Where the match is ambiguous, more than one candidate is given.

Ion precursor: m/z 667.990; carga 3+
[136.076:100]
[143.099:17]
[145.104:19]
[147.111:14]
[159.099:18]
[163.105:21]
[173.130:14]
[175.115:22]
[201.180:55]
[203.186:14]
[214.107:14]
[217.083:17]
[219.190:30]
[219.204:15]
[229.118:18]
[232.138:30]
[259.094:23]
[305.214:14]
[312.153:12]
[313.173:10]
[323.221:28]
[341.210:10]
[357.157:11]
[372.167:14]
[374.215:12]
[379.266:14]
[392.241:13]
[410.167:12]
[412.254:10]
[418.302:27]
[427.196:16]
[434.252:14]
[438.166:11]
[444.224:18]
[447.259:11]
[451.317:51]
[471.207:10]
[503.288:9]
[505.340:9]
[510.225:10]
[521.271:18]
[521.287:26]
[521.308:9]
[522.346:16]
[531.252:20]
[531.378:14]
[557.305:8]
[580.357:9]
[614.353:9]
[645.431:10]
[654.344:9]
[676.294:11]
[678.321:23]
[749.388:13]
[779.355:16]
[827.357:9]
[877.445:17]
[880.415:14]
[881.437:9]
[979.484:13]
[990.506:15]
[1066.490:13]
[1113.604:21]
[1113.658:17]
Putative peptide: (+42.01)-SSIGTGYDLSVTTFSPDGR [0.90]
Modified residues: acetylation on the N-terminus
Cleavages seen: 8 of 18
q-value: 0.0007
Observed mass: 2000.948 Da
Order taken from the database: S1-S2, I3-S10, P16-D17, G18-R19
Assignments:
136.08,Y immonium
232.14,y2
678.32,y6
531.25,y5
444.22,y4
217.08,b2
779.36,y7
427.20,y4-NH3
880.42,y8
979.48,y9
312.15,b3-H2O

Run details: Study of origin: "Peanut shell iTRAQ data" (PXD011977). In terms of species, the sample is from Arachis hypogaea. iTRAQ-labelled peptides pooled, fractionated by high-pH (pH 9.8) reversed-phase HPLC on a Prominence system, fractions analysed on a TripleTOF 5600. Experimental condition: run type: fraction series; material: shell; extract: high-pH reversed-phase peptide fraction; itraq channels: mixed treatment conditions. Protease used: trypsin. Source instrument: TripleTOF 5600.